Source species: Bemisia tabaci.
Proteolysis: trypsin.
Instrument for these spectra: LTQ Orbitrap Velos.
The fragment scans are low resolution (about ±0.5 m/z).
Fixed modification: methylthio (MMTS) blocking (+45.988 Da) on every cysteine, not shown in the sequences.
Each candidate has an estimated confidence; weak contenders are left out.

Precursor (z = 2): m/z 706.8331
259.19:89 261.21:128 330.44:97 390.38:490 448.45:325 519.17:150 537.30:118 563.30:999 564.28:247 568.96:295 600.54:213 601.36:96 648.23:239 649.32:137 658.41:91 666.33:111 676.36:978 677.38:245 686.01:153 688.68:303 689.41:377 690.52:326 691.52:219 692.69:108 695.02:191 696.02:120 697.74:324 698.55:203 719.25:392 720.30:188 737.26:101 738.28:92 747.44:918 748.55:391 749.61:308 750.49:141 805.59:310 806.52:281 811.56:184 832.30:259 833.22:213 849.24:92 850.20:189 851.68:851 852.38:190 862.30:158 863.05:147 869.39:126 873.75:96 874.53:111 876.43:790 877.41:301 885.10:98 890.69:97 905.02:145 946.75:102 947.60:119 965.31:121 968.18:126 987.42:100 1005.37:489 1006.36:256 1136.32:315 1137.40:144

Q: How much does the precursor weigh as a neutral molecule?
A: The neutral mass is 1411.652 Da, from (m/z − 1.00728) × 2.

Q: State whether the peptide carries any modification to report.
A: No, nothing to report.

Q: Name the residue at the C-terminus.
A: Lysine (K)

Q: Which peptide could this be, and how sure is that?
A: EFMEEALDSLTK, probability 99%

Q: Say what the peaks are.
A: [(448.45, "y4"), (563.30, "y5"), (676.36, "y6"), (747.44, "y7"), (876.43, "y8"), (1005.37, "y9"), (568.96, "y10++"), (537.30, "b4"), (666.33, "b5"), (737.26, "b6"), (850.20, "b7"), (965.31, "b8"), (519.17, "b4-H2O"), (648.23, "b5-H2O"), (719.25, "b6-H2O"), (832.30, "b7-H2O"), (697.74, "parent-H2O++"), (564.28, "y5 iso1"), (677.38, "y6 iso1"), (720.30, "b6-H2O iso1"), (748.55, "y7 iso1"), (877.41, "y8 iso1"), (1006.36, "y9 iso1")]

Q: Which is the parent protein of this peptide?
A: Nudix hydrolase domain-containing protein (BEMITA_LOCUS8234, A0A9P0AC48), residues 169 to 180.

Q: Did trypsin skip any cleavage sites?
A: No missed sites.

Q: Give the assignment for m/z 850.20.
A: Peak m/z 850.20 -> b7: the first 7 residues (EFMEEAL), charge 1+.